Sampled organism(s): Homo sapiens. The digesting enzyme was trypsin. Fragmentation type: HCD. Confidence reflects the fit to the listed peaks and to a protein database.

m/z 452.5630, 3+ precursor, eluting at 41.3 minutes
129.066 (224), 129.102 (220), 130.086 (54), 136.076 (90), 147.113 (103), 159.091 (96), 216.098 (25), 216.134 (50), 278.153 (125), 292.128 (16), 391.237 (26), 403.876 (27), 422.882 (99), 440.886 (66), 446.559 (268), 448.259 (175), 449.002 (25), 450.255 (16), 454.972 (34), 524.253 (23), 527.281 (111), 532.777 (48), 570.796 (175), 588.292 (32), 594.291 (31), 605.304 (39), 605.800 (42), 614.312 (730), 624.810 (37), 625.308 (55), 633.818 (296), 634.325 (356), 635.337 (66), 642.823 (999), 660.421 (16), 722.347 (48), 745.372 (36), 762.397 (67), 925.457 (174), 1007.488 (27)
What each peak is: [(129.066, "b(2)"), (129.102, "y(1)-H2O"), (130.086, "y(1)-NH3"), (136.076, "imm Y"), (147.113, "y(1)"), (159.091, "imm W"), (216.098, "b(3)"), (216.134, "int. SK"), (278.153, "y(2)"), (292.128, "int. YQ"), (391.237, "y(3)"), (446.559, "precursor-H2O+++"), (448.259, "y(4)"), (527.281, "y(8)++"), (570.796, "y(9)++"), (594.291, "b(6)"), (605.304, "y(10)-H2O++"), (605.800, "y(10)-NH3++"), (614.312, "y(10)++"), (633.818, "y(11)-H2O++"), (634.325, "y(11)-H2O++ isotope"), (642.823, "y(11)++"), (722.347, "b(7)"), (745.372, "y(6)-NH3"), (762.397, "y(6)"), (925.457, "y(7)")]
Matches:
1) AGSSKYQWGIMK, high, 99%
Calculated mass: 1354.6704 Da
Precursor mass error: -2.3 ppm
Intensity explained: 89%
Source protein: Leucine--tRNA ligase, cytoplasmic (LARS1, Q9P2J5)
Location: 151-162
Observed mass: 1354.667 Da